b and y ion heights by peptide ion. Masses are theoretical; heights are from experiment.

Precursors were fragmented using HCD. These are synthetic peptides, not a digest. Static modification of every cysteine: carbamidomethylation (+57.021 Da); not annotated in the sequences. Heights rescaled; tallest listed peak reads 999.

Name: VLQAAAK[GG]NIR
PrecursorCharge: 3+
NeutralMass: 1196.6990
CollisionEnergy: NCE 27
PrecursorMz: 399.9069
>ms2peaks
#1 175.119 430 y1
#2 213.160 519 b2
#3 288.203 260 y2
#4 322.696 150 y4^2
#5 341.218 180 b3
#6 358.214 470 y5^2
#7 393.733 420 y6^2
#8 402.246 849 y3
#9 412.255 80 b4
#10 429.251 320 y7^2
#11 455.759 220 b8^2
#12 483.293 50 b5
#13 493.281 200 y8^2
#14 549.823 180 y9^2
#15 554.330 30 b6
#16 644.384 619 y4
#17 715.421 799 y5
#18 786.458 989 y6
#19 857.495 999 y7

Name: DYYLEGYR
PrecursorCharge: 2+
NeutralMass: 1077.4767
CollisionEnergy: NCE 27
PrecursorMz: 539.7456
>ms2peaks
#1 175.119 44 y1
#2 279.098 529 b2
#3 338.182 29 y2
#4 395.204 353 y3
#5 400.701 103 y6^2
#6 442.161 279 b3
#7 524.246 720 y4
#8 555.245 29 b4
#9 637.330 867 y5
#10 800.394 999 y6

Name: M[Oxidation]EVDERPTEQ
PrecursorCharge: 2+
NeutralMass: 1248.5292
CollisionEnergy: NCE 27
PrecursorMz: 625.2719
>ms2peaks
#1 147.076 260 y1
#2 277.085 430 b2
#3 376.154 350 b3
#4 474.219 190 y4
#5 552.237 140 b9^2
#6 630.321 100 y5
#7 759.363 330 y6
#8 776.324 200 b6
#9 874.390 999 y7
#10 973.458 749 y8
#11 1102.501 220 y9
#12 1103.467 250 b9

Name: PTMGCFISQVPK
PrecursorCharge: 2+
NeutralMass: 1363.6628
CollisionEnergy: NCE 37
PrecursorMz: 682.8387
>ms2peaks
#1 147.113 160 y1
#2 199.108 340 b2
#3 244.166 999 y2
#4 330.148 20 b3
#5 343.234 90 y3
#6 387.170 40 b4
#7 471.293 20 y4
#8 547.200 80 b5
#9 558.325 180 y5
#10 671.409 80 y6
#11 694.269 140 b6
#12 807.353 110 b7
#13 818.477 50 y7
#14 894.385 20 b8
#15 978.508 20 y8
#16 1022.443 40 b9
#17 1035.529 150 y9
#18 1166.570 80 y10
#19 1267.617 70 y11

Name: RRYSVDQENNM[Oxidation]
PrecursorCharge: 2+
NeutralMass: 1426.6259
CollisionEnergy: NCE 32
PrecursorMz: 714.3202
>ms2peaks
#1 166.053 80 y1
#2 280.096 140 y2
#3 313.210 50 b2
#4 389.204 699 b6^2
#5 394.139 80 y3
#6 453.233 70 b7^2
#7 517.754 230 b8^2
#8 574.776 180 b9^2
#9 631.797 480 b10^2
#10 651.240 190 y5
#11 662.373 30 b5
#12 777.400 999 b6
#13 1034.501 50 b8

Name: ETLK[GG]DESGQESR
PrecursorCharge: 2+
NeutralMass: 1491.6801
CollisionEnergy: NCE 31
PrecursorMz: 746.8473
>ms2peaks
#1 175.119 50 y1
#2 231.098 70 b2
#3 262.151 160 y2
#4 391.194 100 y3
#5 519.252 40 y4
#6 575.260 340 y9^2
#7 576.274 210 y5
#8 586.320 50 b4
#9 631.802 320 y10^2
#10 663.306 350 y6
#11 682.326 70 y11^2
#12 701.346 30 b5
#13 792.348 340 y7
#14 830.389 20 b6
#15 907.375 999 y8
#16 917.421 10 b7
#17 974.443 20 b8
#18 1149.513 270 y9
#19 1231.544 20 b10
#20 1262.597 50 y10